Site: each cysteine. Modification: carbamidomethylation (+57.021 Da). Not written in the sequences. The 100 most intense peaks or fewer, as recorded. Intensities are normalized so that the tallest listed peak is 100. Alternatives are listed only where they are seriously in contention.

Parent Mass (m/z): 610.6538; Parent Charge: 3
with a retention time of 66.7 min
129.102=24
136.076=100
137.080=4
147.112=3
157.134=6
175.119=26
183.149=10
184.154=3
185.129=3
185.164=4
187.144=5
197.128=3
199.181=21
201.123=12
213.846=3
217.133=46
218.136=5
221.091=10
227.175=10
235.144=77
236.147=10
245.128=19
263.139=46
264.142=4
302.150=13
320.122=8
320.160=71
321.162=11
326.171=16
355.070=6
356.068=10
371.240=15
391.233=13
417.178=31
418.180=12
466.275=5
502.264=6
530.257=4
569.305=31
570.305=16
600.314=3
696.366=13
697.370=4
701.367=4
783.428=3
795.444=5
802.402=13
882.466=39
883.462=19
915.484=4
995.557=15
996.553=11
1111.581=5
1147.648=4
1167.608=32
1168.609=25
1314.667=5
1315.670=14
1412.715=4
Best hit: VYGVPFGDISVTEKYR
Posterior probability: 99%
Mods: none
Share of listed intensity explained: 67%
Bond coverage: 10 of 15
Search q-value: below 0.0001
Observed mass: 1828.940 Da
Residues the ladder does not order: V1-Y2, V4-P5, G7-D8, T12-E13, K14-Y15
Fragment ions:
* 175.119 = y1+
* 466.275 = y3+
* 696.366 = y5+
* 795.444 = y6+
* 882.466 = y7+
* 995.557 = y8+
* 1167.608 = y10+
* 1314.667 = y11+
* 263.139 = b2+
* 320.160 = b3+
* 245.128 = b2-H2O+
* 302.150 = b3-H2O+
* 235.144 = a2+
* 197.128 = int. VP
* 201.123 = int. IS
* 221.091 = int. YG
* 320.122 = int. FGD
* 417.178 = int. PFGD
* 136.076 = imm Y
* 137.080 = imm Y isotope
* 236.147 = a2+ isotope
* 264.142 = b2+ isotope
* 321.162 = b3+ isotope
* 418.180 = int. PFGD isotope
* 697.370 = y5+ isotope
* 883.462 = y7+ isotope
* 996.553 = y8+ isotope
* 1168.609 = y10+ isotope

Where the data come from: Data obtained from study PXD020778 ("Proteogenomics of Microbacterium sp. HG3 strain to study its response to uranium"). Species sampled: Microbacterium sp. Recorded for this sample: strain: HG3. Digested with trypsin. Measured on Q Exactive HF.